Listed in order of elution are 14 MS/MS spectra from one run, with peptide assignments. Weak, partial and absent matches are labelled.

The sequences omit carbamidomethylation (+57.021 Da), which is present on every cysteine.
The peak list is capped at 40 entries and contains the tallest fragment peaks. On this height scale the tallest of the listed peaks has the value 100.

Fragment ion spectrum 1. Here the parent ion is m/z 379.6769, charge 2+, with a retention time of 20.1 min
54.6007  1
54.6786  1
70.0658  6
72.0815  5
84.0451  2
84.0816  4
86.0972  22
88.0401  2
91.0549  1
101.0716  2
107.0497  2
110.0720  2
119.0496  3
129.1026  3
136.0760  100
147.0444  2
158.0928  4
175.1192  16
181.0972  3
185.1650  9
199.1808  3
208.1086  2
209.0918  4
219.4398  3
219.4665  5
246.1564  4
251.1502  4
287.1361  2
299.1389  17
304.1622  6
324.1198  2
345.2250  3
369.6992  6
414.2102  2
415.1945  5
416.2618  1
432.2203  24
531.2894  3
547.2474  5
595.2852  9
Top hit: no peptide assigned

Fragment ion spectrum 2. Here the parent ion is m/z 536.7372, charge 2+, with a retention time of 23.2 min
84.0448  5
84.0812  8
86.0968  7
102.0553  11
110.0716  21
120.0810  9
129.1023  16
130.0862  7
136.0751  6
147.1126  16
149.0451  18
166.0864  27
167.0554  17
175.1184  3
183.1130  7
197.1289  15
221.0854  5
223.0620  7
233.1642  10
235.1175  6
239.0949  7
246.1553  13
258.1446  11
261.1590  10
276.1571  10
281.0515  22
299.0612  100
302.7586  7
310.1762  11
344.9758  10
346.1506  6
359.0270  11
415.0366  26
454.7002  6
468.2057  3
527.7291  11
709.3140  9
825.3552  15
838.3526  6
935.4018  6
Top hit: HPEGCMSVR [likely, 75%]; else anything else [unlikely, 25%]
Fragment annotation:
84.0448  5 (immonium E-18)
84.0812  8 (unknown)
86.0968  7 (unknown)
102.0553  11 (immonium E)
110.0716  21 (immonium H)
120.0810  9 (unknown)
129.1023  16 (unknown)
130.0862  7 (unknown)
136.0751  6 (unknown)
147.1126  16 (unknown)
149.0451  18 (unknown)
166.0864  27 (unknown)
167.0554  17 (unknown)
175.1184  3 (y1)
183.1130  7 (unknown)
197.1289  15 (unknown)
221.0854  5 (unknown)
223.0620  7 (unknown)
233.1642  10 (unknown)
235.1175  6 (b2)
239.0949  7 (unknown)
246.1553  13 (unknown)
258.1446  11 (unknown)
261.1590  10 (unknown)
276.1571  10 (unknown)
281.0515  22 (unknown)
299.0612  100 (unknown)
302.7586  7 (unknown)
310.1762  11 (unknown)
344.9758  10 (unknown)
346.1506  6 (b3-18)
359.0270  11 (unknown)
415.0366  26 (unknown)
454.7002  6 (unknown)
468.2057  3 (y8(2+))
527.7291  11 (precursor-18(2+))
709.3140  9 (y6)
825.3552  15 (unknown)
838.3526  6 (y7)
935.4018  6 (y8)

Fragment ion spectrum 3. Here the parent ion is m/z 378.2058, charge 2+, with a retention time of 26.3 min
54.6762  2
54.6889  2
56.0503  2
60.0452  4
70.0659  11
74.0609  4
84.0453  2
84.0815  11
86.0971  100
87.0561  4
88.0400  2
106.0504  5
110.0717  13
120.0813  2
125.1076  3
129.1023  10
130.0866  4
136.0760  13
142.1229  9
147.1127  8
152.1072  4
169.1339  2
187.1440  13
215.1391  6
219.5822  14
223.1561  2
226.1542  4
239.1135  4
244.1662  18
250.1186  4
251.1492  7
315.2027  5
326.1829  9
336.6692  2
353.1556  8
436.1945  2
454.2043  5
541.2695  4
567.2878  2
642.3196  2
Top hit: ITHAGEK [unlikely, 35%]; else anything else [likely, 65%]
Fragment annotation:
54.6762  2 (unknown)
54.6889  2 (unknown)
56.0503  2 (unknown)
60.0452  4 (unknown)
70.0659  11 (unknown)
74.0609  4 (immonium T)
84.0453  2 (immonium E-18)
84.0815  11 (immonium K-17)
86.0971  100 (immonium L/I)
87.0561  4 (unknown)
88.0400  2 (unknown)
106.0504  5 (unknown)
110.0717  13 (immonium H)
120.0813  2 (unknown)
125.1076  3 (unknown)
129.1023  10 (y1-18)
130.0866  4 (y1-17)
136.0760  13 (unknown)
142.1229  9 (unknown)
147.1127  8 (y1)
152.1072  4 (unknown)
169.1339  2 (unknown)
187.1440  13 (a2)
215.1391  6 (b2)
219.5822  14 (unknown)
223.1561  2 (unknown)
226.1542  4 (unknown)
239.1135  4 (TH internal)
244.1662  18 (unknown)
250.1186  4 (unknown)
251.1492  7 (unknown)
315.2027  5 (unknown)
326.1829  9 (unknown)
336.6692  2 (unknown)
353.1556  8 (unknown)
436.1945  2 (unknown)
454.2043  5 (unknown)
541.2695  4 (y5)
567.2878  2 (unknown)
642.3196  2 (y6)

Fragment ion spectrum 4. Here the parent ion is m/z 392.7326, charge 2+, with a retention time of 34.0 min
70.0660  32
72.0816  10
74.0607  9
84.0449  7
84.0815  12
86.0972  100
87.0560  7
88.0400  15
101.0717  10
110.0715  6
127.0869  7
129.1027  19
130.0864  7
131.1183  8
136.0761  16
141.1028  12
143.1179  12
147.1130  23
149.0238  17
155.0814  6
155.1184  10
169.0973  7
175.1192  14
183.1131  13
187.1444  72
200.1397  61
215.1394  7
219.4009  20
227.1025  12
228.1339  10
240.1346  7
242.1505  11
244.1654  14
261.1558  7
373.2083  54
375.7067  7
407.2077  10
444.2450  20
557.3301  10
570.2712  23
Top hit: LNLEAPK [possible, 55%]; else anything else [possible, 45%]
Fragment annotation:
70.0660  32 (immonium P)
72.0816  10 (unknown)
74.0607  9 (unknown)
84.0449  7 (immonium E-18)
84.0815  12 (immonium K-17)
86.0972  100 (immonium L/I)
87.0560  7 (immonium N)
88.0400  15 (unknown)
101.0717  10 (unknown)
110.0715  6 (unknown)
127.0869  7 (unknown)
129.1027  19 (y1-18)
130.0864  7 (y1-17)
131.1183  8 (unknown)
136.0761  16 (unknown)
141.1028  12 (unknown)
143.1179  12 (unknown)
147.1130  23 (y1)
149.0238  17 (unknown)
155.0814  6 (unknown)
155.1184  10 (unknown)
169.0973  7 (unknown)
175.1192  14 (unknown)
183.1131  13 (unknown)
187.1444  72 (unknown)
200.1397  61 (a2)
215.1394  7 (unknown)
219.4009  20 (unknown)
227.1025  12 (unknown)
228.1339  10 (b2)
240.1346  7 (unknown)
242.1505  11 (unknown)
244.1654  14 (y2)
261.1558  7 (unknown)
373.2083  54 (unknown)
375.7067  7 (unknown)
407.2077  10 (unknown)
444.2450  20 (y4)
557.3301  10 (y5)
570.2712  23 (unknown)

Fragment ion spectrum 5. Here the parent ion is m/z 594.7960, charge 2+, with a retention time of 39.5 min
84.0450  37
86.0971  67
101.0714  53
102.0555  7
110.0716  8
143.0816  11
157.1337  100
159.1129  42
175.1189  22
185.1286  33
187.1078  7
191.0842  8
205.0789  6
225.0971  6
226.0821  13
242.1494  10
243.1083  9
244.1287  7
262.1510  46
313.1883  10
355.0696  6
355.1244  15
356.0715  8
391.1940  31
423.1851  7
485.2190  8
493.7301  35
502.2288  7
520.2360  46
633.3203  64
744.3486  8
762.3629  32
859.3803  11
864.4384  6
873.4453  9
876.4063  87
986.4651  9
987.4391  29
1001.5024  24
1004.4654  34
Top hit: no peptide assigned

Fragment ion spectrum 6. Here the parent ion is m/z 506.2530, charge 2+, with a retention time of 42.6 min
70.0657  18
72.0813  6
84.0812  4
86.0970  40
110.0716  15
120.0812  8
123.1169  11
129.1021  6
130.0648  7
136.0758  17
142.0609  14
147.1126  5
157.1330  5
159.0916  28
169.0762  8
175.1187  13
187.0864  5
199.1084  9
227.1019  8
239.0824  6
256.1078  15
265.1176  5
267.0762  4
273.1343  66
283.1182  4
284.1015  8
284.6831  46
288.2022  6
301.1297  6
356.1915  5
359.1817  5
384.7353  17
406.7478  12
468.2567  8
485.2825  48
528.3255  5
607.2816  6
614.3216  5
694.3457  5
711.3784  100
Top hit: NWPEPNVR [likely, 80%]; else anything else [unlikely, 20%]
Fragment annotation:
70.0657  18 (immonium P)
72.0813  6 (immonium V)
84.0812  4 (unknown)
86.0970  40 (unknown)
110.0716  15 (unknown)
120.0812  8 (unknown)
123.1169  11 (unknown)
129.1021  6 (unknown)
130.0648  7 (unknown)
136.0758  17 (unknown)
142.0609  14 (unknown)
147.1126  5 (unknown)
157.1330  5 (unknown)
159.0916  28 (immonium W)
169.0762  8 (unknown)
175.1187  13 (y1)
187.0864  5 (unknown)
199.1084  9 (PE-28 internal)
227.1019  8 (PE internal)
239.0824  6 (unknown)
256.1078  15 (unknown)
265.1176  5 (unknown)
267.0762  4 (unknown)
273.1343  66 (a2)
283.1182  4 (b2-18)
284.1015  8 (b2-17)
284.6831  46 (unknown)
288.2022  6 (unknown)
301.1297  6 (b2)
356.1915  5 (y6(2+))
359.1817  5 (unknown)
384.7353  17 (unknown)
406.7478  12 (unknown)
468.2567  8 (y4-17)
485.2825  48 (y4)
528.3255  5 (unknown)
607.2816  6 (unknown)
614.3216  5 (y5)
694.3457  5 (y6-17)
711.3784  100 (y6)

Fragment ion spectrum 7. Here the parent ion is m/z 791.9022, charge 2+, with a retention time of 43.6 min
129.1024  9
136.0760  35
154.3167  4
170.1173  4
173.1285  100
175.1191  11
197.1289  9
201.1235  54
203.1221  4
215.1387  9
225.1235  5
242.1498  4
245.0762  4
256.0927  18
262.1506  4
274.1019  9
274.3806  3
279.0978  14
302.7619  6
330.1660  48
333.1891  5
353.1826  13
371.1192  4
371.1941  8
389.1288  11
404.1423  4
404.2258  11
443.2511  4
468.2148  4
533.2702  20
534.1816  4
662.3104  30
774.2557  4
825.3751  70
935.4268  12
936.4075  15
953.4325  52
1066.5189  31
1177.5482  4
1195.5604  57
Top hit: no reliable match

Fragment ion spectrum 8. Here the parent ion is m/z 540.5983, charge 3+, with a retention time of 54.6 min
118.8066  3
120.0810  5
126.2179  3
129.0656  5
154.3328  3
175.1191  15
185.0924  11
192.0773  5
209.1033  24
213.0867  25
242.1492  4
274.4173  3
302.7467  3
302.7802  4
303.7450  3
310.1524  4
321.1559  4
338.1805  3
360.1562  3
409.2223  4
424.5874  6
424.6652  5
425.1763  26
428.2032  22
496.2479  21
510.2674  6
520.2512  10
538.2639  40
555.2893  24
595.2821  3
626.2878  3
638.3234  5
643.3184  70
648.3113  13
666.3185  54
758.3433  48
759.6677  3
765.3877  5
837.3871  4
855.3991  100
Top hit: unidentified

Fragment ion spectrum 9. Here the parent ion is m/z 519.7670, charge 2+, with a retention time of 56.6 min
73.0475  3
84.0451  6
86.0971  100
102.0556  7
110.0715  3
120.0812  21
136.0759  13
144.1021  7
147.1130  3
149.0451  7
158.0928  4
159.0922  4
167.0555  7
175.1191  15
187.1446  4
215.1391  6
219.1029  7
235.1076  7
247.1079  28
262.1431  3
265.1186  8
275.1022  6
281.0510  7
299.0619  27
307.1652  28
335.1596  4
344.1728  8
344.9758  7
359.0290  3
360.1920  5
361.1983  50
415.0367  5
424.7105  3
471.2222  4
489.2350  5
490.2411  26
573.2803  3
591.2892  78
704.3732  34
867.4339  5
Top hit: unknown

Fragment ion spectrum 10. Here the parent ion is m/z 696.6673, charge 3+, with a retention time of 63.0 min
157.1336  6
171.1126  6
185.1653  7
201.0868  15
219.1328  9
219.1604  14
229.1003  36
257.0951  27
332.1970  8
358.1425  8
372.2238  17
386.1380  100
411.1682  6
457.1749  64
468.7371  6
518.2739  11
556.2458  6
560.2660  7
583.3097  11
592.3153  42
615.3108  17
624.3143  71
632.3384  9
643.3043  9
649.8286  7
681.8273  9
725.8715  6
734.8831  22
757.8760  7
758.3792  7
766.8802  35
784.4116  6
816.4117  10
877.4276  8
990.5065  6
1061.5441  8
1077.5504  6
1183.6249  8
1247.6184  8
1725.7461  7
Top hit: no confident match

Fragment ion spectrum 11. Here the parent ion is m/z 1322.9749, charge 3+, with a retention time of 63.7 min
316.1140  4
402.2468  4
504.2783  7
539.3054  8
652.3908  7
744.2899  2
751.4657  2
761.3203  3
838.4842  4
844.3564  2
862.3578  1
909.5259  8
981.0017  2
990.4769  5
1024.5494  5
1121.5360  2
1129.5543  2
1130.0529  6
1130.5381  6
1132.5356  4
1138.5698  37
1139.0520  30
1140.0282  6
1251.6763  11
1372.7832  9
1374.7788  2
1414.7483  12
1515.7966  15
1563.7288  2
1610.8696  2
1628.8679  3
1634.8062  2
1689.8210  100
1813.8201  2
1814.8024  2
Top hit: unknown

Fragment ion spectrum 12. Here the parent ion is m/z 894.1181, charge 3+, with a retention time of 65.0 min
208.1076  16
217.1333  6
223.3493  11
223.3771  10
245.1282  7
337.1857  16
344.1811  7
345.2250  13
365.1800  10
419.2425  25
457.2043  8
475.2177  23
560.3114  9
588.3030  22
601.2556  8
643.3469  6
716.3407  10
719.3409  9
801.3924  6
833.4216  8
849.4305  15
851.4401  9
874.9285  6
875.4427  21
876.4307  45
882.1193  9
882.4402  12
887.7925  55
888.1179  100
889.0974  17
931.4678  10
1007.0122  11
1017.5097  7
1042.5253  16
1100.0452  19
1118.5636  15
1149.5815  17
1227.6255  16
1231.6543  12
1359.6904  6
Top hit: no peptide assigned

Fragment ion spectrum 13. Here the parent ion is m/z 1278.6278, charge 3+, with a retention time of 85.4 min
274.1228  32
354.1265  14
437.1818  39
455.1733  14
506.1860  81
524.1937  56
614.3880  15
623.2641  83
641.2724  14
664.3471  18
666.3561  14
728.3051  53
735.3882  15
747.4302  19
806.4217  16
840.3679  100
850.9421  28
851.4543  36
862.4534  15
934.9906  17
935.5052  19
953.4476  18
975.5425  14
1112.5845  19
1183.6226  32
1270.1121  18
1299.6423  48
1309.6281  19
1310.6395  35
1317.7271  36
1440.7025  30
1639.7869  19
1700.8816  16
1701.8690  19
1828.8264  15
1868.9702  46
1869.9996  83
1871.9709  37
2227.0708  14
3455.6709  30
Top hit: no peptide assigned

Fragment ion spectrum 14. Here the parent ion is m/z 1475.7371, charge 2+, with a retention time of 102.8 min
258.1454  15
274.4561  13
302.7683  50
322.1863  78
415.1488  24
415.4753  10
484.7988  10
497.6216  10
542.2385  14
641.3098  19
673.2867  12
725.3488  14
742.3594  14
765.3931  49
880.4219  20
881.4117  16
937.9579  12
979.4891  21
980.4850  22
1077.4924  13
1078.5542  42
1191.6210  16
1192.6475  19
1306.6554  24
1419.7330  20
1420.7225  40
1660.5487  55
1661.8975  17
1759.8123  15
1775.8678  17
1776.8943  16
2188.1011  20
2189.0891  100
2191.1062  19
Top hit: not identified

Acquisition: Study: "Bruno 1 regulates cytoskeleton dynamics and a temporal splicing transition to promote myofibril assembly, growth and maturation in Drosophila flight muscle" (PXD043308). The sample was sourced from Drosophila melanogaster. Recorded for this sample: material: flight muscle. For digestion, trypsin was used. Instrument used: Q Exactive HF. Fragmentation used: HCD.